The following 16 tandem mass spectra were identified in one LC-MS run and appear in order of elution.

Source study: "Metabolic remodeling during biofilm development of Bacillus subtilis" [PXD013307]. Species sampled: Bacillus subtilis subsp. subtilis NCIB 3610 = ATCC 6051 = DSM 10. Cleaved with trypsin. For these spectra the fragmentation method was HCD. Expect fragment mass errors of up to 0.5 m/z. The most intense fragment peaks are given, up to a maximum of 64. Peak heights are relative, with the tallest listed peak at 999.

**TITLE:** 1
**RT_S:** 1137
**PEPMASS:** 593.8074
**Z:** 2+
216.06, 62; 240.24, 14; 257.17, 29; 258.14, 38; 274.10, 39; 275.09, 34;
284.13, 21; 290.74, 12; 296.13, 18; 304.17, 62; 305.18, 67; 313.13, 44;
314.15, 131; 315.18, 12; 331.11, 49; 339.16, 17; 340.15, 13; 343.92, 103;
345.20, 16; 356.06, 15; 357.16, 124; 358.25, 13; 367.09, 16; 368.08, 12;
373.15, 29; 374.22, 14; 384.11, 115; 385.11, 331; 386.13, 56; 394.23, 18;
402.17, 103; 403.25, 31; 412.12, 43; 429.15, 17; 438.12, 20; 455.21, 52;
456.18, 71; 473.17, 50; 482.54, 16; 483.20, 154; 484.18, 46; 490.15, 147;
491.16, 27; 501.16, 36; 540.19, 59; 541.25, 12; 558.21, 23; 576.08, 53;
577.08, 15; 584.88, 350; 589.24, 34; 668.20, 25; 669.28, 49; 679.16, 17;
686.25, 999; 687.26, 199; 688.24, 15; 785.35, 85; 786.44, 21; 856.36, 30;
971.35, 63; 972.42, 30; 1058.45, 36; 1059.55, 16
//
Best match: QSDAVPVSQQK, confident, 99%
Modified residues: none
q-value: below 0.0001
Observed mass: 1185.600 Da
Peak labels:
275.09  y2
490.15  y4
589.24  y5
686.25  y6
343.92  y6++
785.35  y7
856.36  y8
971.35  y9
1058.45  y10
216.06  b2
331.11  b3
402.17  b4
501.16  b5
257.17  y2-H2O
258.14  y2-NH3
385.11  y3-H2O
668.20  y6-H2O
313.13  b3-H2O
314.15  b3-NH3
384.11  b4-H2O
483.20  b5-H2O
584.88  p-H2O++
491.16  y4 13C
687.26  y6 13C
786.44  y7 13C
972.42  y9 13C
1059.55  y10 13C

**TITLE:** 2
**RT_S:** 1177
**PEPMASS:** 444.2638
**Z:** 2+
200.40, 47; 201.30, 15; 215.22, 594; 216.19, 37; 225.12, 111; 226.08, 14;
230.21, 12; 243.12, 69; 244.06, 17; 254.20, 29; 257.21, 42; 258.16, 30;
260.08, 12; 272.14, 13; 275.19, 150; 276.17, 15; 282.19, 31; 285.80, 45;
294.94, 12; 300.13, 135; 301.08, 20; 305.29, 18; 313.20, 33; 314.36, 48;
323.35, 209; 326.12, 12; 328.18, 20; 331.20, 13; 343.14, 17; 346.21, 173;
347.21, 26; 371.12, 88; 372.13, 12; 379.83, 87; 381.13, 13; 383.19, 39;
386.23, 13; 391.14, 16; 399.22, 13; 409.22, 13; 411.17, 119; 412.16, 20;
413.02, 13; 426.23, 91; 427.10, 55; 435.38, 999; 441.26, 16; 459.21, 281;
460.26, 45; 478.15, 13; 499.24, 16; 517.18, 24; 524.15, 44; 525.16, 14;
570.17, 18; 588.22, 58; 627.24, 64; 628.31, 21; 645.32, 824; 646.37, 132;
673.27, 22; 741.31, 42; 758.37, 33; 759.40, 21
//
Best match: EIGELAKK, confident, 99%
Modified residues: none
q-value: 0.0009
Observed mass: 886.513 Da
Peak labels:
275.19  y2
346.21  y3
459.21  y4
645.32  y6
323.35  y6++
758.37  y7
379.83  y7++
243.12  b2
300.13  b3
257.21  y2-H2O
328.18  y3-H2O
627.24  y6-H2O
225.12  b2-H2O
282.19  b3-H2O
411.17  b4-H2O
524.15  b5-H2O
215.22  a2
435.38  p-H2O++
412.16  b4-H2O 13C
460.26  y4 13C
525.16  b5-H2O 13C
646.37  y6 13C
759.40  y7 13C

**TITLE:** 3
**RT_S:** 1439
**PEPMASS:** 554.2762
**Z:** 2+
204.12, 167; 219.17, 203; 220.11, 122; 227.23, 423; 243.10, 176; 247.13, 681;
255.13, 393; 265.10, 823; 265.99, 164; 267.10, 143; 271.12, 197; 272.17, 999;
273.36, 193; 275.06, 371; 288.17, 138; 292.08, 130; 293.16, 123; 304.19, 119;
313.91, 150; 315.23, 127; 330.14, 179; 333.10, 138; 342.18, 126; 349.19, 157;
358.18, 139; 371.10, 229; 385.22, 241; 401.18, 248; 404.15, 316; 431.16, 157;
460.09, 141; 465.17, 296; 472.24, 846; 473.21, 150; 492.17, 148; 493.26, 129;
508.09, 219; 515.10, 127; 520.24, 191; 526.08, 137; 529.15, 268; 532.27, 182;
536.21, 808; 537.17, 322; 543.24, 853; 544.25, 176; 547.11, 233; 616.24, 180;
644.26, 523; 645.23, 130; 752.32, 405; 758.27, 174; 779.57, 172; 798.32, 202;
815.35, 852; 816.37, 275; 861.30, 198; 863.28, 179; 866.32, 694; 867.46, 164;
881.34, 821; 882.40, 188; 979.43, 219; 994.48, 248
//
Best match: EYGNTASIPR, confident, 99%
Modified residues: none
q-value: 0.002
Observed mass: 1106.538 Da
Peak labels:
272.17  y2
385.22  y3
472.24  y4
543.24  y5
644.26  y6
758.27  y7
815.35  y8
255.13  y2-NH3
798.32  y8-NH3
275.06  b2-H2O
547.11  b5-H2O
265.10  a2
473.21  y4 13C
544.25  y5 13C
645.23  y6 13C
816.37  y8 13C

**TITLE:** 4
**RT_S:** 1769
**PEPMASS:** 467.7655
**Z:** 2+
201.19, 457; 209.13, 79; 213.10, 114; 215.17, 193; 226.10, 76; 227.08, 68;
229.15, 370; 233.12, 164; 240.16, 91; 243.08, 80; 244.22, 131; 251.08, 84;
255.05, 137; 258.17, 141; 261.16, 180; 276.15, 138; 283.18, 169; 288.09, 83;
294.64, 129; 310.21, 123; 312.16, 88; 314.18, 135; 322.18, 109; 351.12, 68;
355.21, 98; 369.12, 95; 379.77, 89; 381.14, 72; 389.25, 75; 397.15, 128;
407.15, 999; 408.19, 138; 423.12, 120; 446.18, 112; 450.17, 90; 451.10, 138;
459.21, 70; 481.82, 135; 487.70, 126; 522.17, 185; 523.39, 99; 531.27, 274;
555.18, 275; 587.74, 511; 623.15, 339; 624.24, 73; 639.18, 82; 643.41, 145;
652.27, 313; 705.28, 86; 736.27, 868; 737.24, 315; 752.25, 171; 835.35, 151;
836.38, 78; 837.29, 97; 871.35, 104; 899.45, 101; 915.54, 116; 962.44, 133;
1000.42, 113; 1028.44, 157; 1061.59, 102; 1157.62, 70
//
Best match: VVITDPYK, confident, 99%
Modified residues: none
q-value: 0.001
Observed mass: 933.516 Da
Peak labels:
310.21  y2
407.15  y3
522.17  y4
623.15  y5
736.27  y6
835.35  y7
312.16  b3
389.25  y3-H2O
408.19  y3 13C
624.24  y5 13C
737.24  y6 13C
836.38  y7 13C

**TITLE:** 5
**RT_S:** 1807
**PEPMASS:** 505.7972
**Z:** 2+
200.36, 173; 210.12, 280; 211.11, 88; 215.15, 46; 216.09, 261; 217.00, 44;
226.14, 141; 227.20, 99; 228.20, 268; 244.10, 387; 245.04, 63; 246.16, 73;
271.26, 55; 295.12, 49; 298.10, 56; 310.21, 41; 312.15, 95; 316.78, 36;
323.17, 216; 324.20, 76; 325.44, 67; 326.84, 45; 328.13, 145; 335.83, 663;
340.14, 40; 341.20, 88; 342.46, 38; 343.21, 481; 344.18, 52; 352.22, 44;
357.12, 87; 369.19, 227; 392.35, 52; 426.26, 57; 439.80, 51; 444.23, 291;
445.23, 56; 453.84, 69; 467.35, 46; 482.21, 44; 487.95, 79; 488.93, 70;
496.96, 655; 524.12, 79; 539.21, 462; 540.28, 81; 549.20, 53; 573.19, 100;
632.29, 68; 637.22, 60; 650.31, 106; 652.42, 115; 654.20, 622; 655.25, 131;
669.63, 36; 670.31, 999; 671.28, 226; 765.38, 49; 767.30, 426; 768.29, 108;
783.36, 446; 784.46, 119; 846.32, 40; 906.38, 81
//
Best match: QVLPETPVK, confident, 98%
Modified residues: none
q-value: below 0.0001
Observed mass: 1009.580 Da
Peak labels:
246.16  y2
343.21  y3
444.23  y4
573.19  y5
670.31  y6
335.83  y6++
783.36  y7
392.35  y7++
341.20  b3
426.26  y4-H2O
210.12  b2-H2O
323.17  b3-H2O
549.20  b5-H2O
650.31  b6-H2O
228.20  b2 or y2-H2O
496.96  p-H2O++
445.23  y4 13C
671.28  y6 13C
784.46  y7 13C

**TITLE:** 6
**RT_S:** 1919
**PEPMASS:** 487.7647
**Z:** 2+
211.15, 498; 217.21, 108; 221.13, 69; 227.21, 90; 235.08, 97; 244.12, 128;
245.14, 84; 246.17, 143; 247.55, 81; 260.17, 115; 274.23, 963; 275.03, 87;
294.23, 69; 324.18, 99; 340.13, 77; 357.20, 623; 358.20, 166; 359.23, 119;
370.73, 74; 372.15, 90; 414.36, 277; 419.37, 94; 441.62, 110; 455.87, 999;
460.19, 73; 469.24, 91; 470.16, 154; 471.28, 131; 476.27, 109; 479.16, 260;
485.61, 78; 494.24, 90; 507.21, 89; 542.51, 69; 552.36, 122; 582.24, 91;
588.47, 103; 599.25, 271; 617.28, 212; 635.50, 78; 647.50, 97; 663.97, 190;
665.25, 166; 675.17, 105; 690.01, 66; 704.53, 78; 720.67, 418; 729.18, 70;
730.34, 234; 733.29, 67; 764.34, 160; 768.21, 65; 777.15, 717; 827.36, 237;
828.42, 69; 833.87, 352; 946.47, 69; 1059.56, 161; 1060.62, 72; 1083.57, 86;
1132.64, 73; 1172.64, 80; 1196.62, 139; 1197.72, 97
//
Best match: M[+15.9949]PIEELVK, confident, 99%
Modified residues: oxidation on M1
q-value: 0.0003
Observed mass: 973.515 Da
Peak labels:
246.17  y2
359.23  y3
617.28  y5
730.34  y6
827.36  y7
414.36  y7++
729.18  b6
599.25  y5-H2O
340.13  b3-H2O
469.24  b4-H2O

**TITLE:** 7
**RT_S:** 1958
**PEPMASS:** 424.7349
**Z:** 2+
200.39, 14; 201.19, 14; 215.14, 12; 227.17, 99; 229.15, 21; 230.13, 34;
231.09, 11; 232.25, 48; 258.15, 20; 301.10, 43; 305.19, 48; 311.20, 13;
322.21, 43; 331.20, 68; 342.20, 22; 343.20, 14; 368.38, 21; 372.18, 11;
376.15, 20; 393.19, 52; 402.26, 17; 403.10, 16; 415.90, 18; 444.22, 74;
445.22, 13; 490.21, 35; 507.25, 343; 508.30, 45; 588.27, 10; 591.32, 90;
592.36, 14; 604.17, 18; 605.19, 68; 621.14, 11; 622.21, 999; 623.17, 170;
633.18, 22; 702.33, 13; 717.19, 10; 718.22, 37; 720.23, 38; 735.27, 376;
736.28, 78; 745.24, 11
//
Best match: LLDNAFR, confident, 99%
Modified residues: none
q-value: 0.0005
Observed mass: 847.455 Da
Peak labels:
322.21  y2
393.19  y3
507.25  y4
622.21  y5
735.27  y6
227.17  b2
342.20  b3
305.19  y2-NH3
376.15  y3-NH3
490.21  y4-NH3
605.19  y5-NH3
508.30  y4 13C
623.17  y5 13C
736.28  y6 13C

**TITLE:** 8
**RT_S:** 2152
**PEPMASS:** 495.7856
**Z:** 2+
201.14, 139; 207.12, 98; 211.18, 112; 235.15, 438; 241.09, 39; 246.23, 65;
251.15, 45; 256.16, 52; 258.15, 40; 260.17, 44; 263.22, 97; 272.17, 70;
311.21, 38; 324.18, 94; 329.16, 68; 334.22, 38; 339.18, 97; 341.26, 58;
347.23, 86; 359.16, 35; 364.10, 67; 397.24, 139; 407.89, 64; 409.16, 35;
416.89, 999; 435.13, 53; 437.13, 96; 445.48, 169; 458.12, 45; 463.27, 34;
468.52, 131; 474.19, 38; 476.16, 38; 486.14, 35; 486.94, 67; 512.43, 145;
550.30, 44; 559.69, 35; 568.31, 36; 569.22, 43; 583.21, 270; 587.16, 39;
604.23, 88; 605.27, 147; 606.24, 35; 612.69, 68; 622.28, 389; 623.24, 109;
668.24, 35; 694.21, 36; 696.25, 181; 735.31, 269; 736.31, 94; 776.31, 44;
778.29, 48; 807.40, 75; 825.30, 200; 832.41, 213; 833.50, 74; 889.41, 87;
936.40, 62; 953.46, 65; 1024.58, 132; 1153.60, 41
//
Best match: TGPIQFTVK, confident, 99%
Modified residues: none
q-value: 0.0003
Observed mass: 989.557 Da
Peak labels:
246.23  y2
347.23  y3
622.28  y5
735.31  y6
832.41  y7
416.89  y7++
889.41  y8
445.48  y8++
256.16  b3
329.16  y3-H2O
476.16  y4-H2O
604.23  y5-H2O
605.27  y5-NH3
606.24  y5-NH3 13C
623.24  y5 13C
736.31  y6 13C
833.50  y7 13C

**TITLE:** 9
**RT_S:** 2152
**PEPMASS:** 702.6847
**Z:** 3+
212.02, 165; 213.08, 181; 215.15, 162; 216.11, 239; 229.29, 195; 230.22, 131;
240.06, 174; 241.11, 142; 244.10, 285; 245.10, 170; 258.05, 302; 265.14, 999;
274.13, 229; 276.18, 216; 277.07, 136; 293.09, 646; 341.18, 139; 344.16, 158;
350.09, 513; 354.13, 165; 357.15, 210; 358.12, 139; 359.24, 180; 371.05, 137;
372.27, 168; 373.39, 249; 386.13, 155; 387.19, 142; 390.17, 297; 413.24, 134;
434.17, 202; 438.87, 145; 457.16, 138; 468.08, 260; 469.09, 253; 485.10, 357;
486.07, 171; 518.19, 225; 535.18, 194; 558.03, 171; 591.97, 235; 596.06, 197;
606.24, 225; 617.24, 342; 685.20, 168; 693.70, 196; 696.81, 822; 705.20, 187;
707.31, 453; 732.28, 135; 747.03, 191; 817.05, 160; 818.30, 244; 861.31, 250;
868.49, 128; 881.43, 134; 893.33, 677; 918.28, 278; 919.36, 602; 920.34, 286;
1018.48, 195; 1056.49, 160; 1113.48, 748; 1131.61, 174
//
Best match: QELDQFKNELEDVKNEK, confident, 99%
Modified residues: none
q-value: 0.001
Observed mass: 2105.032 Da
Peak labels:
276.18  y2
390.17  y3
518.19  y4
617.24  y5
732.28  y6
861.31  y7
747.03  y12++
868.49  y14++
258.05  b2
371.05  b3
468.08  b4-H2O
696.81  p-H2O+++

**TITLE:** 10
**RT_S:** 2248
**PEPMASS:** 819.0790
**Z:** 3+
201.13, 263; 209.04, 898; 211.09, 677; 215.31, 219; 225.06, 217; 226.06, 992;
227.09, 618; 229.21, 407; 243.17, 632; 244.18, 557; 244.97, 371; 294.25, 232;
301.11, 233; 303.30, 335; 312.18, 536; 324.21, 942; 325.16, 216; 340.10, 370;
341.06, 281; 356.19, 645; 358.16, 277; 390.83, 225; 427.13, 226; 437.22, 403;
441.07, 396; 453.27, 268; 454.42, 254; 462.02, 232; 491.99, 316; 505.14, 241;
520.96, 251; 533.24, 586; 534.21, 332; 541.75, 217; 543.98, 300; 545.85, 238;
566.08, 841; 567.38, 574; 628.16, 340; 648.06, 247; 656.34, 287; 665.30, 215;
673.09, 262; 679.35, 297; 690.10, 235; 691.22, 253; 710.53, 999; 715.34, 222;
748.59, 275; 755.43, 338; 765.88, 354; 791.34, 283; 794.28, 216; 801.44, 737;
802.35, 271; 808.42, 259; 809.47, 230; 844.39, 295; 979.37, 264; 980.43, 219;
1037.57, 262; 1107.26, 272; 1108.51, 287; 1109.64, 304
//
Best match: NKPILLEVEPVDEDDTDTEKR, confident, 99%
Modified residues: none
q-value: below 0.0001
Observed mass: 2454.215 Da
Peak labels:
303.30  y2
533.24  y4
648.06  y5
979.37  y8
1108.51  y9
710.53  y12++
1107.26  y19++
243.17  b2
340.10  b3
453.27  b4
679.35  b6
808.42  b7
567.38  b10++
225.06  b2-H2O
791.34  b7-NH3
665.30  b12-H2O++
312.18  a3

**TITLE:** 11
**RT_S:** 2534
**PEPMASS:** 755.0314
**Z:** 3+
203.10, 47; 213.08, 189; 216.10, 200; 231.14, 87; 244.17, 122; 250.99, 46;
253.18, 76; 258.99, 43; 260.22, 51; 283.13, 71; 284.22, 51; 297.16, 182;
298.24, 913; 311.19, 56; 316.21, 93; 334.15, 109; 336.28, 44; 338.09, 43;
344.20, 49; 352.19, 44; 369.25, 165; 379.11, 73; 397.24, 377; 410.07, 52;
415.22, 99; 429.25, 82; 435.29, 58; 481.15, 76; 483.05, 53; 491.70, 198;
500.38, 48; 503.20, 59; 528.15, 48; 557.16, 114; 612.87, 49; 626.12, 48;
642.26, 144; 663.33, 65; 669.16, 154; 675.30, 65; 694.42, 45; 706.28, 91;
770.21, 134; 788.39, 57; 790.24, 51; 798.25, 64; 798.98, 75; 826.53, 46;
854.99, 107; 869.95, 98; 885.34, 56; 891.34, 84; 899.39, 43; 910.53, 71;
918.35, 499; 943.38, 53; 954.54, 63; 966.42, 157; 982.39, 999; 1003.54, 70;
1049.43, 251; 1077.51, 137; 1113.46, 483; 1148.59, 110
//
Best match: EEPAQLSFFDEAEKPAETPK, fairly confident, 90%
Modified residues: none
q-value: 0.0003
Observed mass: 2262.072 Da
Peak labels:
244.17  y2
642.26  y6
770.21  y7
899.39  y8
798.25  y14++
854.99  y15++
954.54  y17++
669.16  y18+++
258.99  b2
1049.43  b9
338.09  b3-H2O
885.34  b8-NH3
231.14  a2

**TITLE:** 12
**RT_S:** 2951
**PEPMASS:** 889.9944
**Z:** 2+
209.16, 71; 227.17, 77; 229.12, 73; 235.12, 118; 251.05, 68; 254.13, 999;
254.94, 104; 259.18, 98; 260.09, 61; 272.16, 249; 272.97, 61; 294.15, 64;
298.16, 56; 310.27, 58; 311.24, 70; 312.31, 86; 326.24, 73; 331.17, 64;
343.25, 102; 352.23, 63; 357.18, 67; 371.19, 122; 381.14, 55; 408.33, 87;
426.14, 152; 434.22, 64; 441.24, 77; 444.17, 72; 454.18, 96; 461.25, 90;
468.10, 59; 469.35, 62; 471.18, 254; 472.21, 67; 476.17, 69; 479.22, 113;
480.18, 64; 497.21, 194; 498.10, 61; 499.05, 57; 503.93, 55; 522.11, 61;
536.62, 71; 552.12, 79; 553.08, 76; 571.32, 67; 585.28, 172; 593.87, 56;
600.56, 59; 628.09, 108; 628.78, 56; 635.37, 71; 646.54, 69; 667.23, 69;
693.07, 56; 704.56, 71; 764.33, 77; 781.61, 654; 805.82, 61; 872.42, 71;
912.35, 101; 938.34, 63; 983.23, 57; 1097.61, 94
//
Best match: GTLVPTINAMPVNPNIK, confident, 99%
Modified residues: none
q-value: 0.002
Observed mass: 1777.974 Da
Peak labels:
471.18  y4
585.28  y5
781.61  y7
912.35  y8
1097.61  y10
272.16  b3
371.19  b4
468.10  b5
357.18  y3-NH3
454.18  y4-NH3
764.33  y7-NH3
254.13  b3-H2O
343.25  a4
472.21  y4 13C

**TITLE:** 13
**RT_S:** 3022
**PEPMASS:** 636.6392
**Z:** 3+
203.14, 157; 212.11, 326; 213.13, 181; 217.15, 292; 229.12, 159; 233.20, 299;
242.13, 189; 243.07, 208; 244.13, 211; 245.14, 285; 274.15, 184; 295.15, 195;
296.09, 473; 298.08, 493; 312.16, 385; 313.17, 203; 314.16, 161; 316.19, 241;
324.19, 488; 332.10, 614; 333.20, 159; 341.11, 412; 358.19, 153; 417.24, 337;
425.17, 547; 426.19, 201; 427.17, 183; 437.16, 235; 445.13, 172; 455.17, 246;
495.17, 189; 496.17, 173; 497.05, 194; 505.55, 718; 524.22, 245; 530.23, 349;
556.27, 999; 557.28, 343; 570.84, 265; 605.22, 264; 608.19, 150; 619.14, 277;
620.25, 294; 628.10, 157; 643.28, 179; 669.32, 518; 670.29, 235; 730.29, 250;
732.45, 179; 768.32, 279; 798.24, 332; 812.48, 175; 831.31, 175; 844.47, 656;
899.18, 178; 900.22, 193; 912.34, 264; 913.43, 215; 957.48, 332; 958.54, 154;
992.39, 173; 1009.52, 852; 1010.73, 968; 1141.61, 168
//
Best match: SPFIC[+57.0215]YMPNELMIHR, confident, 99%
Modified residues: carbamidomethylation on C5
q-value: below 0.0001
Observed mass: 1906.896 Da
Peak labels:
312.16  y2
425.17  y3
556.27  y4
669.32  y5
798.24  y6
912.34  y7
1009.52  y8
505.55  y8++
570.84  y9++
732.45  y11++
332.10  b3
445.13  b4
605.22  b5
768.32  b6
620.25  b10++
295.15  y2-NH3
643.28  y10-H2O++
426.19  y3 13C
557.28  y4 13C
670.29  y5 13C

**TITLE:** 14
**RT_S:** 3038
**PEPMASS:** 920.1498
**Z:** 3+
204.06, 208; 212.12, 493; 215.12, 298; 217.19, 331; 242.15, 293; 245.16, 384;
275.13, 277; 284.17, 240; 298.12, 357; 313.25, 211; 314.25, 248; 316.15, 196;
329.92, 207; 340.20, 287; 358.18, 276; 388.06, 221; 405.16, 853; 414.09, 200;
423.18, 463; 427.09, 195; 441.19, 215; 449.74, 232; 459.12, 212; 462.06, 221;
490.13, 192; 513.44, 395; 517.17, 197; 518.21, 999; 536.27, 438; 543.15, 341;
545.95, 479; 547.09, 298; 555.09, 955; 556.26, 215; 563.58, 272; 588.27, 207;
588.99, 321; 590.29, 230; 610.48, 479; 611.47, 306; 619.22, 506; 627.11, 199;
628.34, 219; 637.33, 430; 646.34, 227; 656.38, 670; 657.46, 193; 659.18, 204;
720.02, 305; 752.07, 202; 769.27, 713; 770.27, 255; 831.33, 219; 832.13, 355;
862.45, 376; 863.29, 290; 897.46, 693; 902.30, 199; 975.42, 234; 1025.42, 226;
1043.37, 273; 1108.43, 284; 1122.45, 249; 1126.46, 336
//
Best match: ERQELLQQTIQATPFITDEELAGK, confident, 99%
Modified residues: none
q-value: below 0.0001
Observed mass: 2757.428 Da
Peak labels:
204.06  y2
275.13  y3
388.06  y4
517.17  y5
646.34  y6
862.45  y8
975.42  y9
1122.45  y10
610.48  y11++
414.09  b3
543.15  b4
656.38  b5
769.27  b6
897.46  b7
1025.42  b8
513.44  b8++
1126.46  b9
720.02  b12++
628.34  y6-H2O or a5
1108.43  b9-H2O or y20++
657.46  b5 13C

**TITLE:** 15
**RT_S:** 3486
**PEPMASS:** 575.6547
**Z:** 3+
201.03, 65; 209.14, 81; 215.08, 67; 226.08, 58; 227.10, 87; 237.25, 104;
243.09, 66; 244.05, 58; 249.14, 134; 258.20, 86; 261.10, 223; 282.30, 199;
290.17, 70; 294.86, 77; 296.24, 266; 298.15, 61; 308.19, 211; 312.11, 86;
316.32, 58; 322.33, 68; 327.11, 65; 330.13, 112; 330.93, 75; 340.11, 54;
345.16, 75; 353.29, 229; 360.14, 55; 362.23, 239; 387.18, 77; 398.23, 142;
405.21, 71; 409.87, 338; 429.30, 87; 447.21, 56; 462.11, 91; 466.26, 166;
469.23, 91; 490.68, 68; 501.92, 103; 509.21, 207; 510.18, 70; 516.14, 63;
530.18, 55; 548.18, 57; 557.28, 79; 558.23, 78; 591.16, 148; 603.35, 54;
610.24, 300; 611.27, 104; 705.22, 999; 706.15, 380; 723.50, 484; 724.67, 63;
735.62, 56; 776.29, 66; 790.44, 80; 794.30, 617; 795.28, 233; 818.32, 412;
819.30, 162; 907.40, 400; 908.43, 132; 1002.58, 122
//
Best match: HVAPWNILAITFTNK, confident, 99%
Modified residues: none
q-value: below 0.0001
Observed mass: 1723.942 Da
Peak labels:
261.10  y2
362.23  y3
509.21  y4
610.24  y5
723.50  y6
907.40  y8
237.25  b2
308.19  b3
405.21  b4
591.16  b5
296.24  b5++
705.22  b6
353.29  b6++
818.32  b7
409.87  b7++
466.26  b8++
1002.58  b9
243.09  y2-H2O
345.16  y3-NH3
290.17  b3-H2O
387.18  b4-H2O
209.14  a2
501.92  b9++ or y9-H2O++
794.30  y7 or y14++
510.18  y4 13C
611.27  y5 13C
706.15  b6 13C
724.67  y6 13C
819.30  b7 13C
908.43  y8 13C

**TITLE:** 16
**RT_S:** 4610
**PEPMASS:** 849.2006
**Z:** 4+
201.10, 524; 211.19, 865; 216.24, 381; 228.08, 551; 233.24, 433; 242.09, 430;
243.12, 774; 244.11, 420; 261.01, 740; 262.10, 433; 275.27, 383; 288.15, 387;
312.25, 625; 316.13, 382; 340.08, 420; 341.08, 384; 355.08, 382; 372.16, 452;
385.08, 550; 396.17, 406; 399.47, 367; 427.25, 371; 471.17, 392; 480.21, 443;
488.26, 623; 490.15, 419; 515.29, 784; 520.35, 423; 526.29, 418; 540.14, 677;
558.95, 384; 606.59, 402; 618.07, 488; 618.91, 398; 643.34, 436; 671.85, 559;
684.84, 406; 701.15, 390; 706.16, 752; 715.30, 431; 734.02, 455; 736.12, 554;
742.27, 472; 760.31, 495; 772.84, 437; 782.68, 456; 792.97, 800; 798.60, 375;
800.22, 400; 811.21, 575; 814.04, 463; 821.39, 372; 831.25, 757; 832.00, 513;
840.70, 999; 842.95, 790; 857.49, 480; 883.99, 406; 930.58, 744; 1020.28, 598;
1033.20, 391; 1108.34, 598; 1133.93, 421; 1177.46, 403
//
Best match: ISVQGTGMGVPSISIYVNELIQSYDVQNLIR, fairly confident, 90%
Modified residues: none
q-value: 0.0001
Observed mass: 3392.773 Da
Peak labels:
288.15  y2
515.29  y4
742.27  y6
857.49  y7
201.10  b2
831.25  b9
930.58  b10
643.34  y5 or b7